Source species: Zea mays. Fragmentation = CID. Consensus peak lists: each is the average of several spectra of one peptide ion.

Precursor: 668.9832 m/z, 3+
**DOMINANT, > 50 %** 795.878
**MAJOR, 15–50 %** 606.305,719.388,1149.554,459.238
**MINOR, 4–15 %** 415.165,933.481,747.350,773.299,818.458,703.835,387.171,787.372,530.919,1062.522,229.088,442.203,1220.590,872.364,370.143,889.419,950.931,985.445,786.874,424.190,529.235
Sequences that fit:
* NGGWPSWASEDVIFFHR - very strong
Molecular formula: C94H125N25O25 | Intensity explained: 83% | Residues whose order the peaks leave open: N1-G3, F15-R17
Matched peaks:
459.238: y3 +FHR
606.305: y4 +F
719.388: y5 +I
818.458: y6 +V
933.481: y7 +D
1062.522: y8 +E
1149.554: y9 +S
1220.590: y10 +A
703.835: y11++ +W
747.350: y12++ +S
795.878: y13++ +P
229.088: b3 +NGG
415.165: b4 +W
786.874: y13-H2O++
787.372: y13-NH3++
387.171: a4
442.203: int PSWA
529.235: int PSWAS